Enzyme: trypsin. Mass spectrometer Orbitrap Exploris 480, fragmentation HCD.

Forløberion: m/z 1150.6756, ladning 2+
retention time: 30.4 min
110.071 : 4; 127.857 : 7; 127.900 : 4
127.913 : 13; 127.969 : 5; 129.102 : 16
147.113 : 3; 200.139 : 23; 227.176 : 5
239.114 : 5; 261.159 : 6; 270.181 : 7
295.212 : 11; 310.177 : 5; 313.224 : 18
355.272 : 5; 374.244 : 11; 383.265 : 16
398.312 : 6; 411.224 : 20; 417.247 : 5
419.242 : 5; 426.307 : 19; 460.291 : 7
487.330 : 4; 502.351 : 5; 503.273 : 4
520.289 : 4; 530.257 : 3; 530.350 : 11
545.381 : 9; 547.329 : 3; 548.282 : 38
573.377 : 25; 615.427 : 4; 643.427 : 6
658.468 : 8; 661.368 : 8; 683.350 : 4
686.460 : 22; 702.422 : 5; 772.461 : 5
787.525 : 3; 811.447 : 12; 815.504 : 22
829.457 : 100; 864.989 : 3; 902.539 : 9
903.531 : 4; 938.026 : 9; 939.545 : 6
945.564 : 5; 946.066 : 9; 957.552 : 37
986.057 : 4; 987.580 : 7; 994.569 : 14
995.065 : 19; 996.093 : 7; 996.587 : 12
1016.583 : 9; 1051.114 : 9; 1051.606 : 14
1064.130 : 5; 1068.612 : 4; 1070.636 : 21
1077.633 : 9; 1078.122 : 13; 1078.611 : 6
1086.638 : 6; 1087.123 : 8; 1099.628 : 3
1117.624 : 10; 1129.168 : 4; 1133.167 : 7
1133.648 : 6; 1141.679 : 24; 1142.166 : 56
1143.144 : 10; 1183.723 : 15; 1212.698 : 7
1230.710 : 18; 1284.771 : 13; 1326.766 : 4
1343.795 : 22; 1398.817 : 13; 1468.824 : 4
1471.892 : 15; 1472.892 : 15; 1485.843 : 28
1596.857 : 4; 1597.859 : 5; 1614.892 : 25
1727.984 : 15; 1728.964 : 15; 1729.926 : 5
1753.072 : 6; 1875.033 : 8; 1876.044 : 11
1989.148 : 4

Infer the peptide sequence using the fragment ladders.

The precursor at m/z 1150.6756 with charge 2+ has a neutral mass of 2299.337 Da.

From a start of water plus a proton (19.018), the y ions read from the C-terminal end:
y1 147.113: +128.095 = K
y2 310.177: +163.064 = Y
y3 411.224: +101.047 = T
y4 548.282: +137.058 = H
y5 661.368: +113.086 = L/I
y7 829.457: +168.089 = a gap that could be A + P
y8 957.552: +128.095 = K
y9 1070.636: +113.084 = L/I
y10 1183.723: +113.087 = L/I
y11 1284.771: +101.048 = T
y12 1398.817: +114.046 = N
y13 1485.843: +87.026 = S
y14 1614.892: +129.049 = E
y15 1727.984: +113.092 = L/I
y16 1875.033: +147.049 = F
Difference between MH+ and the last y ion: 425.31 = an open gap

Start at 1.007 (a proton) and follow the b series from the N-terminus:
b2 200.139: +199.132 = a gap that could be A + K
b3 313.224: +113.085 = L/I
b4 426.307: +113.083 = L/I
b5 573.377: +147.070 = F
b6 686.460: +113.083 = L/I
b7 815.504: +129.044 = E
b8 902.539: +87.035 = S
b9 1016.583: +114.044 = N
b10 1117.624: +101.041 = T
b11 1230.710: +113.086 = L/I
b12 1343.795: +113.085 = L/I
b13 1471.892: +128.097 = K
b(n) 1753.072: +281.180 = an open gap

The steps fix [199.132 Da]LLFLESNTLLK[168.089 Da]LHTYK, where a mass stands for residues that they leave open. Leu and Ile weigh the same, so both are written L.

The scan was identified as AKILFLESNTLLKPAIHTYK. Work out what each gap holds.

- AK: calculated 199.132, observed 199.132
- PA: calculated 168.090, observed 168.089
Whole peptide: calculated 2299.330 Da, measured 2299.337.

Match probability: 99%
Matched peaks:
110.071	H immonium
129.102	y1-18
147.113	y1
200.139	b2
227.176	int IL
239.114	int HT
261.159	int LF
295.212	b3-18
310.177	y2
313.224	b3
355.272	int KIL
374.244	int ILF
398.312	a4
411.224	y3
419.242	int PAIH
426.307	b4
487.330	int ILFL
520.289	int PAIHT
545.381	a5
548.282	y4
573.377	b5
658.468	a6
661.368	y5
683.350	int PAIHTY
686.460	b6
811.447	y7-18
815.504	b7
829.457	y7
902.539	b8
938.026	y16^2+
939.545	y8-18
945.564	b17^2+
946.066	b17^2+ isotope
957.552	y8
986.057	y17-17^2+
987.580	b18-17^2+
994.569	y17^2+
995.065	y17^2+ isotope
996.093	b18^2+
996.587	b18^2+ isotope
1016.583	b9
1051.114	y18^2+
1051.606	y18^2+ isotope
1068.612	b19-18^2+
1070.636	y9
1077.633	b19^2+
1099.628	b10-18
1117.624	b10
1141.679	p-18^2+
1142.166	p-17^2+
1183.723	y10
1212.698	b11-18
1230.710	b11
1284.771	y11
1326.766	b12-17
1343.795	b12
1398.817	y12
1468.824	y13-17
1471.892	b13
1472.892	b13 isotope
1485.843	y13
1597.859	y14-17
1614.892	y14
1727.984	y15
1753.072	b16
1875.033	y16
1876.044	y16 isotope